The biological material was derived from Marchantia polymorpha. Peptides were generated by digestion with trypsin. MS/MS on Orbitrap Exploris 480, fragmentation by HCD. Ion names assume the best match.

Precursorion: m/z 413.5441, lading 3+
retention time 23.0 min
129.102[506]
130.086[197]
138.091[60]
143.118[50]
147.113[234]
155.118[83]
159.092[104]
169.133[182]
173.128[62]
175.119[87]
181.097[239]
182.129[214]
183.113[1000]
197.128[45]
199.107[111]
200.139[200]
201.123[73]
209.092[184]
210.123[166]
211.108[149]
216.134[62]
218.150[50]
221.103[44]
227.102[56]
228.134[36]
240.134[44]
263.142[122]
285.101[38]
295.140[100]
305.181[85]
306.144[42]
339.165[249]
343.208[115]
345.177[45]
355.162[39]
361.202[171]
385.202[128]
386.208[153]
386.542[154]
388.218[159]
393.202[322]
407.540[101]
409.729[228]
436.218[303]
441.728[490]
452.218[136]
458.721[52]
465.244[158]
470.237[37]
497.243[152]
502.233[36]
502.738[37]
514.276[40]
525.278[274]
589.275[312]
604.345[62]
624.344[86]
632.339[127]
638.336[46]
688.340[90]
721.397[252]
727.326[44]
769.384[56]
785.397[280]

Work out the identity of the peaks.
147.113 [y1 +K]; 218.150 [y2 +A]; 305.181 [y3 +S]; 452.218 [y4 +M[Oxidation]]; 589.275 [y5 +H]; 295.140 [y5^2]; 688.340 [y6 +V]; 785.397 [y7 +P]; 393.202 [y7^2]; 441.728 [y8^2 +P]; 228.134 [b2 +QV]; 129.102 [y1-18]; 130.086 [y1-17]; 201.123 [y2-17]; 388.218 [y4-64]; 525.278 [y5-64]; 263.142 [y5-64^2]; 624.344 [y6-64]; 721.397 [y7-64]; 361.202 [y7-64^2]; 409.729 [y8-64^2]; 497.243 [y9-18^2]; 210.123 [b2-18]; 211.108 [b2-17]; 339.165 [b3-18]; 436.218 [b4-18]; 632.339 [b6-18]; 385.202 [b7-18^2]; 458.721 [b8-18^2]; 502.233 [b9-18^2]; 200.139 [a2]; 407.540 [precursor-18^3]; 169.133 [int PV-28]; 197.128 [int PV]; 199.107 [int EP-28]; 209.092 [int EP-18]; 227.102 [int EP]; 285.101 [int HM[Oxidation]]; 502.738 [b9-18^2 M+1]

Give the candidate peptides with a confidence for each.
QVEPPVHM[Oxidation]SAK (confidence 0.99)

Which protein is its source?
Uncharacterized protein (AXG93_773s1860, A0A176WCI0), residues 321 to 331.